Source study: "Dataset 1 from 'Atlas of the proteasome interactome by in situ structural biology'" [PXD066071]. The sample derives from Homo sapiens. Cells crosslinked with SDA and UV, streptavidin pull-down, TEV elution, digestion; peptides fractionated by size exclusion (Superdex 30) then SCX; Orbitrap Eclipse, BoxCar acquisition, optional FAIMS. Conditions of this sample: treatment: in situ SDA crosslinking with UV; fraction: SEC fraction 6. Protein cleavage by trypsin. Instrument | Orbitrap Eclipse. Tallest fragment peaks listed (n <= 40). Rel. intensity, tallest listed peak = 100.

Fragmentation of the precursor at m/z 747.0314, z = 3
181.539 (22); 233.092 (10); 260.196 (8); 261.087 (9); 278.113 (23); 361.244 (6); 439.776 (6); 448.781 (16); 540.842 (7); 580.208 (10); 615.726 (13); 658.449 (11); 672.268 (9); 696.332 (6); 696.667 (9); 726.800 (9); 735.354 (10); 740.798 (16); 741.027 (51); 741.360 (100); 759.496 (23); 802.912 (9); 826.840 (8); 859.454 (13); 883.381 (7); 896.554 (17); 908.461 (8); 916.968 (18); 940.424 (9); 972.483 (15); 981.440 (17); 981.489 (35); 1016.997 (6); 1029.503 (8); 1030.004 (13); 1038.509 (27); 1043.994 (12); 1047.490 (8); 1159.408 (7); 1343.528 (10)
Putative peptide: YNEDLELEDAIHTAILTLK, carrying a calcium ion in place of two protons (+37.947 Da) at an undetermined site [0.90]
Protein: Proteasome subunit alpha type-2 (PSMA2, P25787)
Neutral mass: 2238.072 Da
Assignments: {"260.20": "y(2)", "261.09": "b(2)-NH3", "278.11": "b(2)", "361.24": "y(3)", "439.78": "y(8)-H2O(2+)", "448.78": "y(8)(2+)", "540.84": "y(10)(2+)", "658.45": "y(6)", "740.80": "b(12)(2+)", "741.03": "precursor-H2O(3+)", "741.36": "precursor-NH3(3+)", "759.50": "y(7)", "802.91": "y(14)(2+)", "826.84": "b(14)(2+)", "859.45": "y(15)(2+)", "883.38": "b(15)(2+)", "896.55": "y(8)", "908.46": "y(16)-NH3(2+)", "916.97": "y(16)(2+)", "972.48": "y(17)-H2O(2+)", "981.44": "b(17)-H2O(2+)", "981.49": "y(17)(2+)", "1029.50": "y(18)-H2O(2+)", "1030.00": "y(18)-NH3(2+)", "1038.51": "y(18)(2+)", "1159.41": "b(9)", "1343.53": "b(11)"}